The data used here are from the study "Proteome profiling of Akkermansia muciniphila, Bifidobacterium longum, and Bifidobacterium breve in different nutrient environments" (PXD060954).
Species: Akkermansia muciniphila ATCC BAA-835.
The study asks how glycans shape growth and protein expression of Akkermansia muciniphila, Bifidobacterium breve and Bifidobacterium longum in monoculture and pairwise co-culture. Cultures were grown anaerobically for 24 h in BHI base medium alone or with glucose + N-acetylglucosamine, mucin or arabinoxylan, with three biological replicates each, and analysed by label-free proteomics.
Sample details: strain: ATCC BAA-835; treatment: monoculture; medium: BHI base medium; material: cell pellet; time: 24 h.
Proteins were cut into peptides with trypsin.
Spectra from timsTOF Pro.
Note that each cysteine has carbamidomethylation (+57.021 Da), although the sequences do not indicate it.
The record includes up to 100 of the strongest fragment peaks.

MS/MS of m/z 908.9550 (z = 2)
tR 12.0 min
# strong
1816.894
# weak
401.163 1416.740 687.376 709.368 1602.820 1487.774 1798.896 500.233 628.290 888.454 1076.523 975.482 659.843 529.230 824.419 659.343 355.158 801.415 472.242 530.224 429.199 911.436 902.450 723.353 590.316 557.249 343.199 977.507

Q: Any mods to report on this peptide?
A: No reportable modification.

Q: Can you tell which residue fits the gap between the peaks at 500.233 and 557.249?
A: The separation is 57.016, consistent with glycine (G) at residue mass 57.021.

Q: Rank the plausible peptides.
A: VDDAVGALTSSNPSEAKR (99%)

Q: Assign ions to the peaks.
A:
y(5) 590.316
y(6) 687.376
y(7) 801.415
y(8) 888.454
y(9) 975.482
y(10) 1076.523
y(13) 2+ 659.343
y(14) 1416.740
y(15) 1487.774
y(16) 1602.820
b(4) 401.163
b(5) 500.233
b(6) 557.249
b(7) 628.290
b(8)-H2O 723.353
b(9)-H2O 824.419
b(10)-H2O 911.436
prec 1816.894
y(13) 2+ 13C 659.843